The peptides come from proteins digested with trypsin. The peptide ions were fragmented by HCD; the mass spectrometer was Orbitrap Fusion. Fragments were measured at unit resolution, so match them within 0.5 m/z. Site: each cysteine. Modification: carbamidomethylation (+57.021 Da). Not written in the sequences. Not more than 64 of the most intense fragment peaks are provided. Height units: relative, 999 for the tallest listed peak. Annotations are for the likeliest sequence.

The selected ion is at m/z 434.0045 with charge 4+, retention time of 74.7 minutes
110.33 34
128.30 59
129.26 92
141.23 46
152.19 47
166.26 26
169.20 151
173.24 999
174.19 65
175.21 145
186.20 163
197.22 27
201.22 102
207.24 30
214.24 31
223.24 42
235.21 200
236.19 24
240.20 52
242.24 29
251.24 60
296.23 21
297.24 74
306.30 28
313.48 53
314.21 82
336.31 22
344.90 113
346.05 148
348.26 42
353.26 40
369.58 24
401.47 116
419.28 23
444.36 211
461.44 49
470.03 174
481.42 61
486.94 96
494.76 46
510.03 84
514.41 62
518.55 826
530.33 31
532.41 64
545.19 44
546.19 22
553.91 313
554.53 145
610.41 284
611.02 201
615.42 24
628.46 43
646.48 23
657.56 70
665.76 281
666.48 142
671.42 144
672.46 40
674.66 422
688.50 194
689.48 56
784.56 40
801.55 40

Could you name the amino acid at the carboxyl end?
That is arginine (R).

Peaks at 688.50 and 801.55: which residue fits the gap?
With a residue mass of 113.08, leucine or isoleucine (L/I) matches the gap of 113.05.

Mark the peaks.
175.21,y1
444.36,y3
688.50,y5
344.90,y5++
801.55,y6
401.47,y6++
470.03,y7++
518.55,y8++
346.05,y8+++
553.91,y9++
674.66,y11++
201.22,b2
671.42,y5-NH3
784.56,y6-NH3
240.20,b3-H2O
173.24,a2
314.21,y2-NH3 or b6++
610.41,y10++ or b6-NH3
672.46,y5-NH3 iso1
689.48,y5 iso1

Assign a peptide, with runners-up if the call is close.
{"SLGQQLAPHLPFLRR": "high, 99%"}